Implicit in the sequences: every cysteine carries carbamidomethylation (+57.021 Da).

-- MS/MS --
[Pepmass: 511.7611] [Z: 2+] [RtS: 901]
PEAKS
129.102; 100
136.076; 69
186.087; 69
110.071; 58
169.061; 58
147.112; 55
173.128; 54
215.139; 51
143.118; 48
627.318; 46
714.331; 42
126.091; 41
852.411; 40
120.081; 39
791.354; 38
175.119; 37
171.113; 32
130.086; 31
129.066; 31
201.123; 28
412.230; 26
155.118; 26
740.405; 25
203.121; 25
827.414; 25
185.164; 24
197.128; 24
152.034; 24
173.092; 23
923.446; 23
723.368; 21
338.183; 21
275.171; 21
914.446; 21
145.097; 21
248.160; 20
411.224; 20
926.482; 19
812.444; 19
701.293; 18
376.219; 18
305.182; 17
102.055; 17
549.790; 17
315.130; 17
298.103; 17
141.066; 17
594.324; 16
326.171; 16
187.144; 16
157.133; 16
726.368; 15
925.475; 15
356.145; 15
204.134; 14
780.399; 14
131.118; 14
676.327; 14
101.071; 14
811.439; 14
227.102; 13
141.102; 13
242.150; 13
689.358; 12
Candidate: VAEEAFATGK
Confidence in the match: 99%
Alternatives: n/a
Calculated monoisotopic mass: 1021.5080 Da; Bond coverage: 8 of 9; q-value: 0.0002
Fragment assignments: 102.055 (E immonium); 120.081 (F immonium); 129.102 (y1-18); 130.086 (y1-17); 143.118 (a2); 147.112 (y1); 171.113 (b2); 204.134 (y2); 305.182 (y3); 376.219 (y4); 594.324 (y6); 723.368 (y7); 852.411 (y8); 923.446 (y9)

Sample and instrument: Digestion: trypsin. Mass spectrometer: Orbitrap Fusion. Fragmentation method: HCD.